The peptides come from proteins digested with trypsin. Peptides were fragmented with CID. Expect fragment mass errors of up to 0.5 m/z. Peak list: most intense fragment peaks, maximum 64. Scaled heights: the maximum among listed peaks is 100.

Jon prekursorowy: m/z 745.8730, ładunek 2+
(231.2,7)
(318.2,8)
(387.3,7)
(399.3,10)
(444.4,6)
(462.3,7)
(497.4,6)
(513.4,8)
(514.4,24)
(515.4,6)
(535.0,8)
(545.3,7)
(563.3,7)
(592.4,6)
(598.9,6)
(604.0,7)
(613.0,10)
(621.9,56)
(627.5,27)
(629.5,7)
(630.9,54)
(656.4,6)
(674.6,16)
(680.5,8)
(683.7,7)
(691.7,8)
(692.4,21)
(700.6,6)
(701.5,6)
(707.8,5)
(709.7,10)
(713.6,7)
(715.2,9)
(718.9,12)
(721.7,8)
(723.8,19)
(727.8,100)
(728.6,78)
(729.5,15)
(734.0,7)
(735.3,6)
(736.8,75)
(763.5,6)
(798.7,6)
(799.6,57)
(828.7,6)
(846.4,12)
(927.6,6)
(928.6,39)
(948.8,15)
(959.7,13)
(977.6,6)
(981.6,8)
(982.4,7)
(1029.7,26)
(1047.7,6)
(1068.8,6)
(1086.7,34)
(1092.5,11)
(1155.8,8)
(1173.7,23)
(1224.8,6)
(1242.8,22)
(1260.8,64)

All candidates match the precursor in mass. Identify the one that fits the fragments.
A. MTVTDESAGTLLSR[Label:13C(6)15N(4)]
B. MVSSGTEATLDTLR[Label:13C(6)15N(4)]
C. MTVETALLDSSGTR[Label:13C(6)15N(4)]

Which one? B, MVSSGTEATLDTLR[Label:13C(6)15N(4)]. b and y ions that find a matching peak: 4 for A, 20 for B and 3 for C.

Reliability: high, 99%
Assigned peaks: 231.2 b2, 318.2 b3, 387.3 b4-H2O, 399.3 y3, 444.4 b5-H2O, 462.3 b5, 497.4 y4-NH3, 514.4 y4, 545.3 b6-H2O, 563.3 b6, 621.9 y12-H2O 2+, 627.5 y5, 630.9 y12 2+, 680.5 y13 2+, 692.4 b7, 728.6 y6, 729.5 y6 iso1, 736.8 p-H2O 2+, 763.5 b8, 799.6 y7, 846.4 b9-H2O, 928.6 y8, 959.7 b10-H2O, 977.6 b10, 1029.7 y9, 1068.8 y10-H2O, 1086.7 y10, 1092.5 b11, 1155.8 y11-H2O, 1173.7 y11, 1242.8 y12-H2O, 1260.8 y12